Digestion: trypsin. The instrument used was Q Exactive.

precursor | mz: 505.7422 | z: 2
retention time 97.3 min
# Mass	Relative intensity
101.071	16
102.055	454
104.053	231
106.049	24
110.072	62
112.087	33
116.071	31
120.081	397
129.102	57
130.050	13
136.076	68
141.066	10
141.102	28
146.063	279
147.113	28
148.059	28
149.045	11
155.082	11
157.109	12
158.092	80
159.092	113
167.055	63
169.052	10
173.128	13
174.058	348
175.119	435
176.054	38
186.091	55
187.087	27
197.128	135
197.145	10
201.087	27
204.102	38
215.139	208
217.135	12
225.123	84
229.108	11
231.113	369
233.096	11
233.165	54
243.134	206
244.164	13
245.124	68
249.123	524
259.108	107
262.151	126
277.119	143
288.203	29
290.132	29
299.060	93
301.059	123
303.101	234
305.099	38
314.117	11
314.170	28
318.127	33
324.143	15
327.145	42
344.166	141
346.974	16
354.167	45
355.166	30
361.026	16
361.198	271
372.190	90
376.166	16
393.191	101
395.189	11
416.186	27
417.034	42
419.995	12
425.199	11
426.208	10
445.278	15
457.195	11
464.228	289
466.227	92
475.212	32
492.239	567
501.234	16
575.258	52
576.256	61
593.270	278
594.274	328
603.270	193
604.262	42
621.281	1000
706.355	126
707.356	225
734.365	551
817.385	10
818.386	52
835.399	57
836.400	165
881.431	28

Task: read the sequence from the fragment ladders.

The neutral mass of the precursor (m/z 505.7422, 2+) is 1009.470 Da.

y ions in order from the C-terminus, measured from water plus a proton (19.018):
y1 175.119: +156.101 = R
y2 361.198: +186.079 = W
y3 492.239: +131.041 = M
y4 621.281: +129.042 = E
y5 734.365: +113.084 = L/I
y6 881.431: +147.066 = F
What is left from the last y ion to MH+: 129.05 = E

Match: EFIEMWR, calculated mass 1009.469 Da. The ladders do not distinguish L from I.

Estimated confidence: 99%
Annotated peaks: 175.119 -> y1 +R, 361.198 -> y2 +W, 492.239 -> y3 +M, 621.281 -> y4 +E, 734.365 -> y5 +I, 881.431 -> y6 +F, 277.119 -> b2 +EF, 157.109 -> y1-H2O, 158.092 -> y1-NH3, 475.212 -> y3-NH3, 603.270 -> y4-H2O, 259.108 -> b2-H2O, 372.190 -> b3-H2O, 501.234 -> b4-H2O, 102.055 -> a1, 249.123 -> a2, 215.139 -> int. IE-CO, 225.123 -> int. IE-H2O, 243.134 -> int. IE, 290.132 -> int. MW-CO, 318.127 -> int. MW, 104.053 -> immonium M, 112.087 -> immonium R-NH3, 120.081 -> immonium F, 159.092 -> immonium W